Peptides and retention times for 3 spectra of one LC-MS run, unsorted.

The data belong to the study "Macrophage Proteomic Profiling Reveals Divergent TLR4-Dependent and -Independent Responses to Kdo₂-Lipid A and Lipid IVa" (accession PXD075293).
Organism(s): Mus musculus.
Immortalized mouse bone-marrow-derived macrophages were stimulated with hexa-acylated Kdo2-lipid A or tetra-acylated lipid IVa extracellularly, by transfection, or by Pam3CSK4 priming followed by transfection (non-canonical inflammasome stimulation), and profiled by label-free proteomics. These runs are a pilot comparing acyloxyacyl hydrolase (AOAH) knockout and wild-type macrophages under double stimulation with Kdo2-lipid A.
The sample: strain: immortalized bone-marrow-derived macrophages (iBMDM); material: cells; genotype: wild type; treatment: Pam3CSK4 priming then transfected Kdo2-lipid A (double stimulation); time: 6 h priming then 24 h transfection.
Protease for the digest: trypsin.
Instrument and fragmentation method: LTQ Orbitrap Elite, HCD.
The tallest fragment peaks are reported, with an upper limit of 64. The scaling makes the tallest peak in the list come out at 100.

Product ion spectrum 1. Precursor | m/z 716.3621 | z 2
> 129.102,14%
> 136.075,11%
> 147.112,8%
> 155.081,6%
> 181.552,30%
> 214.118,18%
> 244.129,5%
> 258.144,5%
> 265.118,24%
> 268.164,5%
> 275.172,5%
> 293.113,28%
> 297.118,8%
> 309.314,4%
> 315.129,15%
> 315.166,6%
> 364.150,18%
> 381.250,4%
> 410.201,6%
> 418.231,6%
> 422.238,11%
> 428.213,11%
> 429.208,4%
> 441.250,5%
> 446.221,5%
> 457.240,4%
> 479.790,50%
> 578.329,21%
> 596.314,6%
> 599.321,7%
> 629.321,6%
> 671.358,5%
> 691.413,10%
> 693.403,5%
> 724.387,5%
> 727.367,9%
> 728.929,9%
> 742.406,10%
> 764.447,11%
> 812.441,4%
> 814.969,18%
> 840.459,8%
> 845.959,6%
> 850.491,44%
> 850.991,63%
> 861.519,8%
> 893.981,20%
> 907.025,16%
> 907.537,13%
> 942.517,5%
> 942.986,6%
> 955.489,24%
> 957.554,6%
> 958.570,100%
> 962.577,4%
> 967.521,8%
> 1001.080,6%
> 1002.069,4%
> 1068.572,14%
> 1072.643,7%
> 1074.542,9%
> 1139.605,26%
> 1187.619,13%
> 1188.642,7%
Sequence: YEALDLQSAFFK (secure, 99%)
Fragment matches: 129.102 = y1-H2O | 136.075 = imm(Y) | 147.112 = y1 | 265.118 = a2 | 293.113 = b2 | 364.150 = b3 | 441.250 = y3 | 599.321 = y5 | 727.367 = y6 | 840.459 = y7 | 955.489 = y8 | 1068.572 = y9 | 1139.605 = y10
tR = 106.6 min

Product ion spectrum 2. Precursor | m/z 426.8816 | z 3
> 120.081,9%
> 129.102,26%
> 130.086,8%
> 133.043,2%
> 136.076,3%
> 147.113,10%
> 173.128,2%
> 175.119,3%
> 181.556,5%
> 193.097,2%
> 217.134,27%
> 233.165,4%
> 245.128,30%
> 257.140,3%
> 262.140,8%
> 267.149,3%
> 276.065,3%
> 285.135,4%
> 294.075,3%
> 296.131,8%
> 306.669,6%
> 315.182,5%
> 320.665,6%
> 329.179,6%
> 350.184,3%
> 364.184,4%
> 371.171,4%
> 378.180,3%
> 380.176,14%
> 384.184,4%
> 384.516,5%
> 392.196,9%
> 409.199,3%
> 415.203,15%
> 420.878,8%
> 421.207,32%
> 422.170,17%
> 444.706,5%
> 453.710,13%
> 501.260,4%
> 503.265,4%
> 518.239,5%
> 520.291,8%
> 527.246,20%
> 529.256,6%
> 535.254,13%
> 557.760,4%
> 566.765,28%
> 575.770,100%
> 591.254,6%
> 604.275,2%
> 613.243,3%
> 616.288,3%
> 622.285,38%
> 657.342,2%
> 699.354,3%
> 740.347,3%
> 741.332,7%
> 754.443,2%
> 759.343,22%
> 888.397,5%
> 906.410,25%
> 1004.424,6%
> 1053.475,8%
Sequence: KPFFHSLC[Carbamidomethyl]DK (secure, 99%)
Fragment matches: 120.081 = imm(F) | 129.102 = y1-H2O | 130.086 = y1-NH3 | 133.043 = imm(C(cam)) | 147.113 = y1 | 217.134 = internal-PF-CO | 245.128 = internal-PF | 257.140 = internal-FH-CO | 262.140 = y2 | 276.065 = internal-C[Carbamidomethyl]D | 285.135 = internal-FH | 320.665 = b5-NH3^2 | 329.179 = b5^2 | 364.184 = b6-NH3^2 | 371.171 = y6-H2O^2 | 380.176 = y6^2 | 384.184 = y9^3 | 384.516 = y9^3 iso1 | 392.196 = internal-PFF | 420.878 = prec-H2O^3 | 421.207 = prec-NH3^3 | 422.170 = y3 | 444.706 = y7-H2O^2 | 453.710 = y7^2 | 503.265 = b4-NH3 | 518.239 = y8-H2O^2 | 520.291 = b4 | 527.246 = y8^2 | 529.256 = internal-PFFH | 535.254 = y4 | 557.760 = b9-H2O^2 | 566.765 = b9^2 | 575.770 = y9^2 | 604.275 = y5-H2O | 616.288 = internal-PFFHS | 622.285 = y5 | 741.332 = y6-H2O | 759.343 = y6 | 888.397 = y7-H2O | 906.410 = y7 | 1053.475 = y8
tR = 48.7 min

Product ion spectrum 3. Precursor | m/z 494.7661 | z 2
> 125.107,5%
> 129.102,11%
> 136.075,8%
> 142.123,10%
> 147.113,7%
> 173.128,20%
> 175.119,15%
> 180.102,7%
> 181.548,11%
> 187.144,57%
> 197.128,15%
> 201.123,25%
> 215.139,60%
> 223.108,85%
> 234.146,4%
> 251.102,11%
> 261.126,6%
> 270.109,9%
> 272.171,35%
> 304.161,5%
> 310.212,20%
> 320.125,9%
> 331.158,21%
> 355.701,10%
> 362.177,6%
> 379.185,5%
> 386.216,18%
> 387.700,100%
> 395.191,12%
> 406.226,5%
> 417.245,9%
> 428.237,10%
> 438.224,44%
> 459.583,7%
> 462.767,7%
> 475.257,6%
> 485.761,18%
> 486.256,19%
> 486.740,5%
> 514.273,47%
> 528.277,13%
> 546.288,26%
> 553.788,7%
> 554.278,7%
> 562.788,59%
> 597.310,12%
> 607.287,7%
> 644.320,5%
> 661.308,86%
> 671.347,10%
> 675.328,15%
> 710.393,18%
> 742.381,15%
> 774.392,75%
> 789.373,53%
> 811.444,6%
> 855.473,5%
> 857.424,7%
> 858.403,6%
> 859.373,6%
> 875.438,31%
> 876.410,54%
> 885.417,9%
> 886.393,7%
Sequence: ITIM[Oxidation]QNPR (secure, 99%)
Fragment matches: 175.119 = y1 | 187.144 = a2 | 197.128 = b2-H2O | 215.139 = b2 | 261.126 = internal-IM[Oxidation] | 272.171 = y2 | 310.212 = b3-H2O | 331.158 = y5^2 | 355.701 = y6-CH4SO^2 | 362.177 = internal-TIM[Oxidation] | 379.185 = y6-NH3^2 | 386.216 = y3 | 387.700 = y6^2 | 406.226 = y7-CH4SO^2 | 438.224 = y7^2 | 462.767 = prec-CH4SO^2 | 475.257 = b4 | 485.761 = prec-H2O^2 | 486.256 = prec-NH3^2 | 514.273 = y4 | 597.310 = y5-CH4SO | 661.308 = y5 | 710.393 = y6-CH4SO | 774.392 = y6 | 811.444 = y7-CH4SO | 857.424 = y7-H2O | 875.438 = y7
tR = 42.6 min